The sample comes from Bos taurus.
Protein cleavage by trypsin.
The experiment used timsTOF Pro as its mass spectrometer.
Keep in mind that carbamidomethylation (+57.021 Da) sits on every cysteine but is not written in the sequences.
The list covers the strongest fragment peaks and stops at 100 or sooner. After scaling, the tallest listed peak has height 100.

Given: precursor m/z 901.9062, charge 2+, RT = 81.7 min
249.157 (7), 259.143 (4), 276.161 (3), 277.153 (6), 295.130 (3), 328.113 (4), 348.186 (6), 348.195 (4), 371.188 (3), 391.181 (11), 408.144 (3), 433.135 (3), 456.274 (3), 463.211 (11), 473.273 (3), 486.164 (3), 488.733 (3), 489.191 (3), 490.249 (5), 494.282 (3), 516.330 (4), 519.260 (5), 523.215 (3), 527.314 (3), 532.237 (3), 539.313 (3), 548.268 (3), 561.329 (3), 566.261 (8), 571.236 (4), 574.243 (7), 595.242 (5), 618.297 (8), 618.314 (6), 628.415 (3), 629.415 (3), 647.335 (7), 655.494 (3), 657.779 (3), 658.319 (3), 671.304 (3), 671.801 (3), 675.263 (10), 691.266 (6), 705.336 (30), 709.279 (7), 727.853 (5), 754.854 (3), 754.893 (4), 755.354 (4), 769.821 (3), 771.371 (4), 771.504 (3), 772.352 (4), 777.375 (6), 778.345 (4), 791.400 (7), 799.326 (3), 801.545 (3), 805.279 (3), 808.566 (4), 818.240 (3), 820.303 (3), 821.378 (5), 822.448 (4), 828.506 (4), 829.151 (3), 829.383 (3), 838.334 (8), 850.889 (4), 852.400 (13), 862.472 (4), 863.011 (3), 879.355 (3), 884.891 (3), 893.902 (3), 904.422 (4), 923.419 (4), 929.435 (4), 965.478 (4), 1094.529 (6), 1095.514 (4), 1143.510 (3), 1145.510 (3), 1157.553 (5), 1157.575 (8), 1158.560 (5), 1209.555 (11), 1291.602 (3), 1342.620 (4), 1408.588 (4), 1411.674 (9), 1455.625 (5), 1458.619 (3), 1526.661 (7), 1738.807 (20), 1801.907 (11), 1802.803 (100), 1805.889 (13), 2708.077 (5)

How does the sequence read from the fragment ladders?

A neutral mass of 1801.798 Da follows from the precursor at m/z 901.9062 with charge 2+.

y series, C-terminal end first, starting from the mass of water plus a proton (19.018):
y? 391.181: +372.163 = possibly W + W
y? 490.249: +99.068 = V
y? 618.314: +128.065 = Q
y? 705.336: +87.022 = S
y? 852.400: +147.064 = F
y? 965.478: +113.078 = L/I
y? 1094.529: +129.051 = E
y? 1209.555: +115.026 = D
y? 1455.625: +246.070 = a gap, perhaps D + M
y? 1526.661: +71.036 = A
From the final y ion to the whole peptide (MH+): 276.14 = a gap, perhaps L/I + Y

b series | from N-terminus | start H+ (1.007):
b2 277.153: +276.146 = a gap, perhaps L/I + Y
b3 348.195: +71.042 = A
b4 463.211: +115.016 = D
b6 709.279: +246.068 = a gap, perhaps D + M
b7 838.334: +129.055 = E

Given the precursor mass, the b ion at 463.211 and the y ion at 1209.555 break bonds that are 131.05 apart: M

Sequence with mass gaps: <gap 276.146>ADMDELFSQV<gap 372.163>. Read L as L or I.

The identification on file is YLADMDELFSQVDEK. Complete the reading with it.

276.146: YL, 276.147 by calculation
372.163: DEK, 372.164 by calculation
The whole peptide comes to 1801.808 Da, against 1801.798 measured.

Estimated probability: 99%
Annotation:
- 249.157: a2
- 259.143: b2-H2O
- 277.153: b2
- 348.195: b3
- 391.181: y3
- 433.135: ADMD internal
- 463.211: b4
- 490.249: y4
- 618.314: y5
- 691.266: b6-H2O
- 705.336: y6
- 709.279: b6
- 820.303: b7-H2O
- 838.334: b7
- 852.400: y7
- 965.478: y8
- 1094.529: y9
- 1209.555: y10
- 1455.625: y12
- 1526.661: y13
- 1802.803: precursor